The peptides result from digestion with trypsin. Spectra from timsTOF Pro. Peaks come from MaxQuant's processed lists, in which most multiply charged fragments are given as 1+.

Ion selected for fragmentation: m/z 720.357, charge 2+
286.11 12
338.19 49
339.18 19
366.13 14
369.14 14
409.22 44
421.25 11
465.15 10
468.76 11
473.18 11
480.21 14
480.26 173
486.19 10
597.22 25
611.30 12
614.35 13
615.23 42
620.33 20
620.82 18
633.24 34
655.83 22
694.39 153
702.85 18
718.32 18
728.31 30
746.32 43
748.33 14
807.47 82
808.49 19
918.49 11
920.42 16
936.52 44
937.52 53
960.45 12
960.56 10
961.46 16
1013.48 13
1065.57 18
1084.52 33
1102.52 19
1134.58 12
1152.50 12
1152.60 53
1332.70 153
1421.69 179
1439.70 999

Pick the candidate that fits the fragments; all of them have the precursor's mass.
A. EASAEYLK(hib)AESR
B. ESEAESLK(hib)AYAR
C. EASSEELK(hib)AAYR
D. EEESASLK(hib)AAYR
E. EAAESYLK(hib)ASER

Answer: C
Matched fragment ions of the b and y series: 2 for A, 8 for B, 14 for C, 10 for D and 1 for E.

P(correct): 90%
Assignments: {"338.19": "y2", "409.22": "y3", "468.76": "y7^2", "480.26": "y4", "486.19": "b5-H2O", "611.30": "y10-H2O^2", "615.23": "b6-H2O", "633.24": "b6", "655.83": "y11^2", "694.39": "y5", "718.32": "a7", "728.31": "b7-H2O", "746.32": "b7", "807.47": "y6", "918.49": "y7-H2O", "936.52": "y7", "937.52": "y7+i", "960.45": "b8", "1013.48": "b9-H2O", "1065.57": "y8", "1084.52": "b10-H2O", "1102.52": "b10", "1134.58": "y9-H2O", "1152.60": "y9", "1439.70": "p"}